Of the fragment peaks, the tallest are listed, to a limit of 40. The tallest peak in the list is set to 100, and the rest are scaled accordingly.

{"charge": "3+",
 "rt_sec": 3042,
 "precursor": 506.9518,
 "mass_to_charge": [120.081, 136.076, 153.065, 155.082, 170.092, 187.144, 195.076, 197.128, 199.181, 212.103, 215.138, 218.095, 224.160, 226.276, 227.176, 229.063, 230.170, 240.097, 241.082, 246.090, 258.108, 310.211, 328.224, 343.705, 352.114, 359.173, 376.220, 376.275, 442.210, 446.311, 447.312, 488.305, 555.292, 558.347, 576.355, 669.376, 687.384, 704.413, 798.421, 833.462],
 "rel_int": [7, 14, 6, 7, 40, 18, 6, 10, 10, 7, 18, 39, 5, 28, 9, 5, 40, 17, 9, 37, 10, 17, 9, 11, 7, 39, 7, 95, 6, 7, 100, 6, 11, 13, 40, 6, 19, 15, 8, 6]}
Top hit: NMLLTLEQEAK[TMT6plex] (0.99)
PTMs: a TMT 6/10/11-plex tag on K11 | Chemical formula: C63[13C]4H116N15[15N]O21S | Protein match: Large ribosomal subunit protein uL29m (MRPL47, Q9HD33) | Position in protein: 110-120 | Neutral mass: 1517.834 Da | Residues the ladder does not order: N1-M2, L4-L6
Explained peaks: y2 (447.312), y1 (376.275), intact tag (230.170), y3 (576.355), a2 (218.095), b3 (359.173), b2 (246.090), y4-NH3 (687.384), LT internal (215.138), LT-CO internal (187.144), LLT-H2O internal (310.211), EQ-H2O internal (240.097), y4 (704.413), y3-H2O (558.347), b5-H2O (555.292), y4-H2O++ (343.705), LT-H2O internal (197.128), LL-CO internal (199.181), EQ internal (258.108), LL internal (227.176), LLT internal (328.224), y5 (833.462), y2++ (224.160), b2-NH3 (229.063)

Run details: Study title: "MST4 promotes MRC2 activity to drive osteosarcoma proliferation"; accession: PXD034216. The sample is from Homo sapiens. Sample details: strain: SaOS-2; material: osteosarcoma cells; tmt mix: MST4 overexpression and empty vector control, three replicates each. The digesting enzyme was trypsin. Fragmentation: HCD; instrument: Orbitrap Fusion.